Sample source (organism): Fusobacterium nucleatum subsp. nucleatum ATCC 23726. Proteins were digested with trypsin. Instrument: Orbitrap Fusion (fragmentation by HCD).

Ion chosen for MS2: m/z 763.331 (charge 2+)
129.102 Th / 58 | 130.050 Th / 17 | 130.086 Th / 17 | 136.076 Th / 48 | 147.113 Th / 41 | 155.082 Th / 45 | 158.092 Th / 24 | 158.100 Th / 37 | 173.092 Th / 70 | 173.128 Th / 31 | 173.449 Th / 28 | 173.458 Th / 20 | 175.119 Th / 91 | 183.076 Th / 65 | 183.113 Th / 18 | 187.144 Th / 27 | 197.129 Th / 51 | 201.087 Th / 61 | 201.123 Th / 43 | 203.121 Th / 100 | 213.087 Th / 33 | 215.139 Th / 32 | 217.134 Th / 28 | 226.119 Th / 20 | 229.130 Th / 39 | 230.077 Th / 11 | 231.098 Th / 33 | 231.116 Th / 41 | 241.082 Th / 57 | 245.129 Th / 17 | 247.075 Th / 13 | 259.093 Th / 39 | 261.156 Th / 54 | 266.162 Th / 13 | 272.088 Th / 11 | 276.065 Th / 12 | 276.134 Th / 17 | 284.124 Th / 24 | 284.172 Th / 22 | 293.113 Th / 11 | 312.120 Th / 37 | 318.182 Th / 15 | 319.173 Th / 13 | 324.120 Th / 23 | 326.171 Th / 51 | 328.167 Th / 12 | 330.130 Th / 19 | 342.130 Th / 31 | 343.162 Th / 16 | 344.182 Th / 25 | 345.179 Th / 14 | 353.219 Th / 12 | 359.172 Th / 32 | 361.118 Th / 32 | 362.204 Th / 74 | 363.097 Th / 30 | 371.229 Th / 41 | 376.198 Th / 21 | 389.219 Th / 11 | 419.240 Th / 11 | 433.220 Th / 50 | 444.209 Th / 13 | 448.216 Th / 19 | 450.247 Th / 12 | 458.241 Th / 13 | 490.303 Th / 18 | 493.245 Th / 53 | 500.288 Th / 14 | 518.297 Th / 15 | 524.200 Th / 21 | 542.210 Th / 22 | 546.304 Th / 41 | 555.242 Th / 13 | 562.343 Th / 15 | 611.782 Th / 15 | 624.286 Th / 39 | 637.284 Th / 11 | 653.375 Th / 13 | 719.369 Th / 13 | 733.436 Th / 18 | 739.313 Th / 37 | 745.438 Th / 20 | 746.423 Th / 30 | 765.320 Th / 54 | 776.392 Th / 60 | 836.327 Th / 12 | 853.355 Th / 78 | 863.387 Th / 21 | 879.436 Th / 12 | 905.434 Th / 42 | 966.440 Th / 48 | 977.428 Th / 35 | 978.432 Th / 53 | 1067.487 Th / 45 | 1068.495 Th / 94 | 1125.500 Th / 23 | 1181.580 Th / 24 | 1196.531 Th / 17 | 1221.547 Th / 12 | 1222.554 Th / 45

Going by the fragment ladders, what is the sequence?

The precursor m/z of 763.331 at charge 2+ translates to a neutral mass of 1524.647 Da.

From a start of water plus a proton (19.018), the y ions read from the C-terminal end:
y1 147.113: +128.095 = K
y2 261.156: +114.043 = N
y3 362.204: +101.048 = T
y4 493.245: +131.041 = M
y5 624.286: +131.041 = M
y6 739.313: +115.027 = D
y7 853.355: +114.042 = N
y8 966.440: +113.085 = L/I
y9 1067.487: +101.047 = T
y10 1196.531: +129.044 = E
From the final y ion to the whole peptide (MH+): 329.12 = a gap that this step does not resolve

b ladder, starting at 1.007 for a proton, read from the N-terminus:
b2 201.087: +200.080 = a gap consistent with A + E
b3 330.130: +129.043 = E

That gives {200.080}EETLNDMMTNK; these steps do not settle the rest. Any L could be I.

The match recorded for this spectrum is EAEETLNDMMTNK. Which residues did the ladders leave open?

200.080 = EA (calculated 200.080)
Whole peptide: calculated 1524.644 Da, measured 1524.647.

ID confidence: near certain
Ion assignments: 147.113: y1 | 261.156: y2 | 362.204: y3 | 493.245: y4 | 624.286: y5 | 739.313: y6 | 853.355: y7 | 966.440: y8 | 1067.487: y9 | 1196.531: y10 | 201.087: b2 | 330.130: b3 | 129.102: y1-H2O | 130.086: y1-NH3 | 345.179: y3-NH3 | 836.327: y7-NH3 | 183.076: b2-H2O | 312.120: b3-H2O | 542.210: b5-H2O | 173.092: a2 | 326.171: internal ETL-H2O | 343.162: internal LND | 344.182: internal ETL | 361.118: internal NDM | 444.209: internal TLND
Probably mixed in: ISTPFNVSNDESGR, 2+, precursor 761.86. Ions: 175.119: y1 | 201.123: b2 | 319.173: y3 | 448.216: y4 | 863.387: y8 | 977.428: y9 | 1221.547: y11